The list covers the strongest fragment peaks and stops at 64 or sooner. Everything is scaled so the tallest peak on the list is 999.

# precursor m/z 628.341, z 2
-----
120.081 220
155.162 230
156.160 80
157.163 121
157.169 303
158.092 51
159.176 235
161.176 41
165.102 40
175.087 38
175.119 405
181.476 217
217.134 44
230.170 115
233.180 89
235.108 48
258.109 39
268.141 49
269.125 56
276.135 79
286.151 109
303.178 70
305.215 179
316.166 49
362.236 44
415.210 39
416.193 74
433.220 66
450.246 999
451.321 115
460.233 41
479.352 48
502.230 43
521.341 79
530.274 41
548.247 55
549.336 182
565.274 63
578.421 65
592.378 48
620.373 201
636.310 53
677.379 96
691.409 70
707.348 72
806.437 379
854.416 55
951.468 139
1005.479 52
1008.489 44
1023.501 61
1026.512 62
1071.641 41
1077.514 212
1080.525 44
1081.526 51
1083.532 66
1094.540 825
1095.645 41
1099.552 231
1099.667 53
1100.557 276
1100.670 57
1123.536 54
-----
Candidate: [+304.2071]-PFAADFQR [near certain]
PTMs: a TMTpro tag on the N-terminus
Chemical formula: C52[13C]7H87N13[15N]2O15
Cleavages seen: 7 of 7
Identified fragments:
175.119,y1
303.178,y2
450.246,y3
565.274,y4
636.310,y5
707.348,y6
854.416,y7
549.336,b2
620.373,b3
691.409,b4
806.437,b5
158.092,y1-NH3
286.151,y2-NH3
433.220,y3-NH3
548.247,y4-NH3
521.341,a2
592.378,a3
258.109,internal AAD
120.081,imm(F)
305.215,intact tag

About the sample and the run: Species listed for the study: Homo sapiens and Mus musculus. Conditions of this sample: run type: fraction series; material: hippocampus; tmt channels: wild type and Crbn knockout mice (4 each); fraction: 14. Peptides were produced with trypsin as the protease. Fragmentation was carried out by HCD, with Orbitrap Eclipse as the instrument.